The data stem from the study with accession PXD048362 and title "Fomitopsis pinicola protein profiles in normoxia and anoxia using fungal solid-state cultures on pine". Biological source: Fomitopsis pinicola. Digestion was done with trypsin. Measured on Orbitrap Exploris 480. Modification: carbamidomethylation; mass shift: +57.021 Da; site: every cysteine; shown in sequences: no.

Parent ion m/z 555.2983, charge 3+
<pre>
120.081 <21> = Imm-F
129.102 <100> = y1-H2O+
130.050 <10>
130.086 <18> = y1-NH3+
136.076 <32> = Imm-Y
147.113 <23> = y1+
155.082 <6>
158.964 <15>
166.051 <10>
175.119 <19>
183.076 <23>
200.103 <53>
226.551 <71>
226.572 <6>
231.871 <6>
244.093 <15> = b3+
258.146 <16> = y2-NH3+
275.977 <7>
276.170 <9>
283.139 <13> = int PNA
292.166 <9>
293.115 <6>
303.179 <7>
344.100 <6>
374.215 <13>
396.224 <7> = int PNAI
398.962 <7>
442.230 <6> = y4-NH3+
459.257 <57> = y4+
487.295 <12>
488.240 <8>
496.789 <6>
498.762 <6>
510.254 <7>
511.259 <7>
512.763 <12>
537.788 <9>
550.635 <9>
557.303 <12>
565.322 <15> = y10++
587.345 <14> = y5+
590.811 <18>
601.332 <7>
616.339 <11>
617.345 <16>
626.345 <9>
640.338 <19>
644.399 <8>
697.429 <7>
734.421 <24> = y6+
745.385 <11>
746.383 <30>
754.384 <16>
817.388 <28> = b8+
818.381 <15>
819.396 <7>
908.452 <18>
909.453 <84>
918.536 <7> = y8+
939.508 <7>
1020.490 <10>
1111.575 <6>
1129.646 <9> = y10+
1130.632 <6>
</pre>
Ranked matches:
- GGEYKPNAIFKPSQK	0.99
Mods: none
Chemical formula: C76H118N20O22
Calculated monoisotopic mass: 1662.8730 Da
Mass error: +0.1 ppm
Matched intensity: 37%
Backbone bonds with an ion: 8 of 14
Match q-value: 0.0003
Precursor neutral mass: 1662.873 Da
Likely co-fragmented peptide: AQYEEIAQR [z=2] - y1+ 175.119, b2+ 200.103, y2+ 303.179, y3+ 374.215, y5+ 616.339, y6+ 745.385, y7+ 908.452